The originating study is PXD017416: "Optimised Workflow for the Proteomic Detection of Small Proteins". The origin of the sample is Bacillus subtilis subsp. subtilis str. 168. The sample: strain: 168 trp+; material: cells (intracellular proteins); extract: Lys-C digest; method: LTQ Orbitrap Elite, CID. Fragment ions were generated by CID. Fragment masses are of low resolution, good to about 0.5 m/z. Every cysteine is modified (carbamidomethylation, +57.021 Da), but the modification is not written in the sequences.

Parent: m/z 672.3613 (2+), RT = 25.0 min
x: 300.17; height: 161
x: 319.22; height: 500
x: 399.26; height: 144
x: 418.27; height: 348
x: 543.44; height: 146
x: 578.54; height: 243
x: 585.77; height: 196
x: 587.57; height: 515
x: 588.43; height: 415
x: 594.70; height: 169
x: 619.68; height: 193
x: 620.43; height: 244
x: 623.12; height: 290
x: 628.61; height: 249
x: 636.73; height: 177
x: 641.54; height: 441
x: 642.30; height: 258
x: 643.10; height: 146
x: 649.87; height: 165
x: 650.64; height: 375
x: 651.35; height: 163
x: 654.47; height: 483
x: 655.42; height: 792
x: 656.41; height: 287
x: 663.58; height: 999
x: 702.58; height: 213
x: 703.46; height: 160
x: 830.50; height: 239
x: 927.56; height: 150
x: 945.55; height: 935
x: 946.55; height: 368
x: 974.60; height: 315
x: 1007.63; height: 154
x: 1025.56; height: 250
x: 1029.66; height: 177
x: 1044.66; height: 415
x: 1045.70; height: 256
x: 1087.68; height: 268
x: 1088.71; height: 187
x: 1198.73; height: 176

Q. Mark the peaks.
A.
- 319.22: y3
- 418.27: y4
- 588.43: y6
- 702.58: y7
- 830.50: y8
- 945.55: y9
- 1044.66: y10
- 587.57: y11 2+
- 623.12: y12 2+
- 300.17: b3
- 399.26: b4
- 1025.56: b10
- 927.56: y9-H2O
- 1007.63: b10-H2O
- 663.58: precursor-H2O 2+
- 946.55: y9 iso1
- 1045.70: y10 iso1

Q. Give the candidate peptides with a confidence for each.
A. VAEVDQNGLVTAK
How sure: firm

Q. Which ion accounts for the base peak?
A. What appears at m/z 663.58 is precursor-H2O 2+, namely the whole peptide after loss of water.

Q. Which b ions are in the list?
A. b3, b4 and b10.